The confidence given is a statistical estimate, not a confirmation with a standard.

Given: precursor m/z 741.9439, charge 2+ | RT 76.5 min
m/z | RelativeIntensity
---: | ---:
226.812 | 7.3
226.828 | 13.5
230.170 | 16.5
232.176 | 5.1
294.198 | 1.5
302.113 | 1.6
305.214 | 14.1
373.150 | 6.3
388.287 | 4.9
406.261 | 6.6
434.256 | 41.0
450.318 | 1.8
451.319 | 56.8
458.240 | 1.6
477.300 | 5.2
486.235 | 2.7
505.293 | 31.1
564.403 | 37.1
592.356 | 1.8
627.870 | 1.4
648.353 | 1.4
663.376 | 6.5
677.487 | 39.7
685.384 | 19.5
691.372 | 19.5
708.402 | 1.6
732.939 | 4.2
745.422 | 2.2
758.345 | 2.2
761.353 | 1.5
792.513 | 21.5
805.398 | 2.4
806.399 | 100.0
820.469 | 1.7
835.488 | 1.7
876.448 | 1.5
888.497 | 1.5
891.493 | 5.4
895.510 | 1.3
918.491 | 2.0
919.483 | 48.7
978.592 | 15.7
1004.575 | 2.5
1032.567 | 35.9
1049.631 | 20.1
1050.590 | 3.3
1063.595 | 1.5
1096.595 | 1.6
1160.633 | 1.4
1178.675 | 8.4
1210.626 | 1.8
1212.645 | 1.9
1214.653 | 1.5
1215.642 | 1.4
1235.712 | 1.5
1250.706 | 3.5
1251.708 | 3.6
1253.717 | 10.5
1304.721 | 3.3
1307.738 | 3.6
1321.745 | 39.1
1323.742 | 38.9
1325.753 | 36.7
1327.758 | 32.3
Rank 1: (+304.21)-EAWDIIK(+304.21) (0.99)
Modified residues: a TMTpro tag on the N-terminus and a TMTpro tag on K7; Calculated monoisotopic mass: 1481.8739 Da; Matched intensity: 64%; Bond coverage: 6 of 6; Protein match: Acyl-coenzyme A dehydrogenase (Bd2174, Q6ML47); Protein positions: 165-171; Species: Bdellovibrio bacteriovorus; Observed mass: 1481.873 Da
Fragment annotation: int(WD) (302.113), tag ion (305.214), int(AWD) (373.150), a1 (406.261), b1 (434.256), y1 (451.319), a2 (477.300), int(AWDI) (486.235), b2 (505.293), y2 (564.403), a3 (663.376), y3 (677.487), b3 (691.372), precursor-H2O^2 (732.939), y4 (792.513), b4 (806.399), a5 (891.493), b5 (919.483), y5 (978.592), a6 (1004.575), b6 (1032.567), y6 (1049.631)

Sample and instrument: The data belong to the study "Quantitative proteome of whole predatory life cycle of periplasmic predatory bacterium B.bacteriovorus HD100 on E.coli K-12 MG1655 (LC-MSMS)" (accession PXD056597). Taxonomy: Bdellovibrio bacteriovorus HD100. The sample: strain: HD100 and K-12 MG1655; material: cell pellet; genotype: wild type; medium: Ca/HEPES buffer. The digesting enzyme was trypsin. Run on Orbitrap Fusion Lumos.